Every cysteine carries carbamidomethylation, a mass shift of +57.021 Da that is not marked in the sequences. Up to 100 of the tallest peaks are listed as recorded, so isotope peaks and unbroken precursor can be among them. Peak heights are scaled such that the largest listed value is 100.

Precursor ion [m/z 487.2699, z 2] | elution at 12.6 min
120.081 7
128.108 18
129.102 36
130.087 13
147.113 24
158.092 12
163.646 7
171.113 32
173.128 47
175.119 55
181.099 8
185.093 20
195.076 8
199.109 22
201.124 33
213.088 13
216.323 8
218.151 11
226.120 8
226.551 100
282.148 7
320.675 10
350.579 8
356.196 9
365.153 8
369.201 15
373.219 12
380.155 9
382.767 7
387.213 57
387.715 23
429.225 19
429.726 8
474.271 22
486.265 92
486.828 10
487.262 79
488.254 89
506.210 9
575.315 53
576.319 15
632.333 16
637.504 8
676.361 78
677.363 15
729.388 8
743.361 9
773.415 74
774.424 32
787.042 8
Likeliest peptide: VTPTTTPTR
Posterior probability: 99%
PTMs: none; Chemical formula: C41H72N12O15; Mass error: +1.3 ppm; Share of listed intensity explained: 48%; Backbone bonds with an ion: 6 of 8; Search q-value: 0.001; Protein match: Autophagy protein 5 (FOMPIDRAFT_1039826, S8G3X5); Position in protein: 209-217; Observed mass: 972.525 Da; Order taken from the database: V1-T2, P7-T8
Fragment matches: 676.361 y6, 773.415 y7, 387.213 y7++, 175.119 y1, 575.315 y5, 173.128 a2, 201.124 b2, 171.113 int TP-CO, 774.424 y7 isotope, 387.715 y7++ isotope, 474.271 y4, 199.109 int TP, 429.225 y8-NH3++, 576.319 y5 isotope, 677.363 y6 isotope, 373.219 y3, 158.092 y1-NH3, 356.196 y3-NH3, 429.726 y8-NH3++ isotope, 181.099 int TP-H2O

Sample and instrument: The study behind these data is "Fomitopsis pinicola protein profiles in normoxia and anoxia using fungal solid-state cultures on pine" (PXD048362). The sample is from Fomitopsis pinicola. Enzyme: trypsin. The spectra were recorded on Orbitrap Exploris 480.